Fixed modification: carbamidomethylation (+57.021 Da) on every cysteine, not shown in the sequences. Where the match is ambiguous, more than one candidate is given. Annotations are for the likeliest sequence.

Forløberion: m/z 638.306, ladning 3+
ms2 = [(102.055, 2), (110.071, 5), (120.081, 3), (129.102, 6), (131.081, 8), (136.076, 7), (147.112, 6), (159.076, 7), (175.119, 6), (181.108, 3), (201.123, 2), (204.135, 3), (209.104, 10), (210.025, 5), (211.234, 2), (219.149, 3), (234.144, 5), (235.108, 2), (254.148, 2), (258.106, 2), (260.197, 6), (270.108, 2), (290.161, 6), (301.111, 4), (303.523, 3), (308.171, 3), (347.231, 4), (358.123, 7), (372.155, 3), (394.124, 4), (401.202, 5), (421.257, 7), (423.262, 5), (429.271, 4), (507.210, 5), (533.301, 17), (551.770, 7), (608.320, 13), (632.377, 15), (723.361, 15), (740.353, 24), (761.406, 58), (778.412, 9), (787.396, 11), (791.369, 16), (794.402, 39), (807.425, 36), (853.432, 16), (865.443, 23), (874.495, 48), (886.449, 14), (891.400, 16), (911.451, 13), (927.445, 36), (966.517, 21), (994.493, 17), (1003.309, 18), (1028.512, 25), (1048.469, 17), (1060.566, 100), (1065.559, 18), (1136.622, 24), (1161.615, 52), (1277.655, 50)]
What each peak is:
102.055 imm E
120.081 imm F
129.102 y1-H2O
131.081 a2
136.076 imm Y
147.112 y1
159.076 b2
260.197 y2
270.108 b3-H2O
423.262 y3
723.361 y6
791.369 b7
794.402 y7
865.443 y8
994.493 y9
1048.469 b9
Assignment: SAEFRAEQEAADNAYLK (confidence 99%)
Mods: none; Chemical formula: C82H125N23O30; Calculated mass: 1911.8963 Da; Share of listed intensity explained: 19%; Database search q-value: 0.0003; Measured neutral mass: 1911.896 Da
Likely co-fragmented peptide: HAVIIYDDLSK (2+, m/z 637.34): b2 209.104, y2 234.144, b3 308.171, y3 347.231, b4 421.257, y7 853.432, y8 966.517, y10 1136.622

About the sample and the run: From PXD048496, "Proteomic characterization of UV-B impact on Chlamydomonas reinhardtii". The sample analysed here came from Chlamydomonas reinhardtii. Sample conditions: material: cells, membrane-enriched pellet; treatment: UV-B; time: 16 h; medium: High Salt Medium. Cleaved with trypsin. MS instrument: Q Exactive HF.